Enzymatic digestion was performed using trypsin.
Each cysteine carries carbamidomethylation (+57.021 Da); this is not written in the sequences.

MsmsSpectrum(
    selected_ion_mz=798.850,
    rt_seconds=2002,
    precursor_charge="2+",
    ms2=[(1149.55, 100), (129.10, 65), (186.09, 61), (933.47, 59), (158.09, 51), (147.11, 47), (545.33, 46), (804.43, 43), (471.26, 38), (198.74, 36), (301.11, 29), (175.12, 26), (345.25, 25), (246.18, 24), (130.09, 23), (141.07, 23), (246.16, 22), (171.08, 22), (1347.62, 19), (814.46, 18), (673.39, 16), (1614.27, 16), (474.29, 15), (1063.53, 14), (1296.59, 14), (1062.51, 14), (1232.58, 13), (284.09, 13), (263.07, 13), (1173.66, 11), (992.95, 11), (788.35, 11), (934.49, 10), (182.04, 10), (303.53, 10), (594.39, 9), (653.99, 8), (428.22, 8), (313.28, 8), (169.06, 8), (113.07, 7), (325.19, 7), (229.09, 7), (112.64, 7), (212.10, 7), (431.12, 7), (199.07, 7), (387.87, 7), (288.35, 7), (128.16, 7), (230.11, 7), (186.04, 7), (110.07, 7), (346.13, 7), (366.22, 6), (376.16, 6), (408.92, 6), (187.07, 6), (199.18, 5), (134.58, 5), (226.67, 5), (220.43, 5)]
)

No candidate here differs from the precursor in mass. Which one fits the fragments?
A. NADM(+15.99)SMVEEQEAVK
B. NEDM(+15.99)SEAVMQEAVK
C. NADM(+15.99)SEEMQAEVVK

Answer: C (NADM(+15.99)SEEMQAEVVK).

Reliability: 0.99
Fragment assignments: 129.10 = y1-18 | 130.09 = y1-17 | 147.11 = y1 | 158.09 = a2 | 169.06 = b2-17 | 186.09 = b2 | 187.07 = internal-AD | 246.18 = y2 | 263.07 = internal-DM(+15.99) | 284.09 = b3-17 | 301.11 = b3 | 345.25 = y3 | 346.13 = internal-SEE | 428.22 = internal-QAEV | 431.12 = b4-17 | 474.29 = y4 | 545.33 = y5 | 673.39 = y6 | 804.43 = y7 | 933.47 = y8 | 1062.51 = y9 | 1149.55 = y10 | 1232.58 = y11-64 | 1296.59 = y11 | 1347.62 = y12-64